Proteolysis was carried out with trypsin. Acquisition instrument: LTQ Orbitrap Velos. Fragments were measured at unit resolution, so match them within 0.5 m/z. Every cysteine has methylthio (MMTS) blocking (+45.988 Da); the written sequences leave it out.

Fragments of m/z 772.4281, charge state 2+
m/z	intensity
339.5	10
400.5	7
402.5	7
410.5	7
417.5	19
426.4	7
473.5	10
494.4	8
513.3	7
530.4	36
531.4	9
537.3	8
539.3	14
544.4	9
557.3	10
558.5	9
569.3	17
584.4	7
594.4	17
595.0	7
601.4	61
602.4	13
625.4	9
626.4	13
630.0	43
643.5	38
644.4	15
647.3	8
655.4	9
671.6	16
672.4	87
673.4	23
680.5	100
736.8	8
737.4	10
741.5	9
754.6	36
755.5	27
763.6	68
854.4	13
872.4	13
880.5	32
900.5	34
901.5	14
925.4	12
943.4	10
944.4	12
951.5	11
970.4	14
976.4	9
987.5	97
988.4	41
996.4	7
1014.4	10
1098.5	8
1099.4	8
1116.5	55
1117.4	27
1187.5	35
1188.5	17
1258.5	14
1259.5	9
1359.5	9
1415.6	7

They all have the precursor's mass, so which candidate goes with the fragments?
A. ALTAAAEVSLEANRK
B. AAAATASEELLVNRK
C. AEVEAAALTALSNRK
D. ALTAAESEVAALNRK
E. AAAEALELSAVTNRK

D
Ion types: b and y; matched: 10 for A, 6 for B, 5 for C, 21 for D and 3 for E.

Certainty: 99%
Interpreted peaks: y13^2+ = 680.5 | y9 = 987.5 | y6 = 672.4 | parent-H2O^2+ = 763.6 | y5 = 601.4 | y10 = 1116.5 | y12^2+ = 630.0 | y9 13C = 988.4 | y4 = 530.4 | y11 = 1187.5 | y8 = 900.5 | y10 13C = 1117.4 | y6 13C = 673.4 | y3 = 417.5 | y11^2+ = 594.4 | y11 13C = 1188.5 | b6-H2O = 539.3 | y8 13C = 901.5 | y12 = 1258.5 | b7-H2O = 626.4 | y5 13C = 602.4 | b9 = 872.4 | b9-H2O = 854.4 | b10-H2O = 925.4 | b10 = 943.4 | b11 = 1014.4 | b6 = 557.3 | y6-NH3 = 655.4 | y12 13C = 1259.5 | y4 13C = 531.4 | y13 = 1359.5 | y9^2+ = 494.4 | y10-H2O = 1098.5 | y4-NH3 = 513.3 | y5-NH3 = 584.4 | b11-H2O = 996.4